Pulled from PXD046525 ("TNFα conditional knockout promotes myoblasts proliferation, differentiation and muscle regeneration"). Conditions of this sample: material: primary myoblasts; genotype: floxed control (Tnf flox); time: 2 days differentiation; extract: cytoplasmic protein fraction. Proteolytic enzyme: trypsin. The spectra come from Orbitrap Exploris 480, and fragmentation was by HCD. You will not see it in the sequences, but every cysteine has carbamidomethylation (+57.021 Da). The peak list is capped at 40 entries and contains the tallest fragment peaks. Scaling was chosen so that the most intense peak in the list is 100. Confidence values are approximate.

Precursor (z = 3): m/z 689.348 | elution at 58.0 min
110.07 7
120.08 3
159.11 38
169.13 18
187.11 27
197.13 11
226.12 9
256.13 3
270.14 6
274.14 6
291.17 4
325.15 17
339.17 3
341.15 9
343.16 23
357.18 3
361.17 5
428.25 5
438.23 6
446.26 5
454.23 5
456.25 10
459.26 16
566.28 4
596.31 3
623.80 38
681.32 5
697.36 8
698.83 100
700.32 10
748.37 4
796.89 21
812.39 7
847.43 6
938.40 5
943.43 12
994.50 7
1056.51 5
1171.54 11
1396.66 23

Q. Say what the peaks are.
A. 291.17 y_3 +SGK, 459.26 y_5 +PA, 596.31 y_6 +H, 697.36 y_7 +T, 812.39 y_8 +D, 943.43 y_9 +M, 1056.51 y_10 +I, 1171.54 y_11 +D, 1396.66 y_13 +PQ, 698.83 y_13^2, 748.37 y_14^2 +V, 796.89 y_15^2 +P, 187.11 b_2 +SV, 274.14 b_3 +S, 361.17 b_4 +S, 256.13 b_3-18, 343.16 b_4-18, 456.25 b_5-18, 159.11 a_2, 169.13 int. PV-28, 197.13 int. PV, 226.12 int. PQ, 341.15 int. PQD, 357.18 int. QDI, 454.23 int. PQDI, 110.07 immonium H

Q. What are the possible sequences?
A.
1. SVSSIPVPQDIMDTHPASGK - 0.99

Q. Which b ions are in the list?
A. b2, b3 and b4.

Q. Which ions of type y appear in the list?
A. y3, y5, y6, y7, y8, y9, y10, y11, y13, y14 and y15.